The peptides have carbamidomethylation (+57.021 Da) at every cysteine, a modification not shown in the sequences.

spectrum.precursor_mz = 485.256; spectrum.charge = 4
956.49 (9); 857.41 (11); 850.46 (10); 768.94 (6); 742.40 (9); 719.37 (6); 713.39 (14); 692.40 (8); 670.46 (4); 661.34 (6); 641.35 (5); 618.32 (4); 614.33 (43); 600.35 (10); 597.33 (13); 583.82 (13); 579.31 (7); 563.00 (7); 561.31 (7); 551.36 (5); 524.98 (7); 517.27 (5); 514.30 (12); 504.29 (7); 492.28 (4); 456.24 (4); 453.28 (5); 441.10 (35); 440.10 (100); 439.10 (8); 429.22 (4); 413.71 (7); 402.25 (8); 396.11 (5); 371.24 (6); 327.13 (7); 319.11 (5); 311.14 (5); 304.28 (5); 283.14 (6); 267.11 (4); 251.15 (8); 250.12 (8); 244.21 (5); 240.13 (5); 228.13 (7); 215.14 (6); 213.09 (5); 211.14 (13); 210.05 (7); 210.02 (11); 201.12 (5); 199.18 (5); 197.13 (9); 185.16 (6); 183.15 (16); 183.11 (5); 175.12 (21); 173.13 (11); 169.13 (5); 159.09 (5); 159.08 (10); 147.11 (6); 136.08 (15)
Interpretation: ASEKETESLIHVPDNIR (0.90)
PTMs: none | Species: Toxoplasma gondii | Measured neutral mass: 1936.995 Da
Peak labels: b2 (159.08), y1 (175.12), y3 (402.25), y4 (517.27), y5 (614.33), y6 (713.39), y7 (850.46)

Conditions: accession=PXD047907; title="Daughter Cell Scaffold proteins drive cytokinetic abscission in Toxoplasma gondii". The sample derives from Toxoplasma gondii GT1. Recorded for this sample: material: tachyzoites. Enzymatic digestion was performed using trypsin. The peptides were measured on Q Exactive.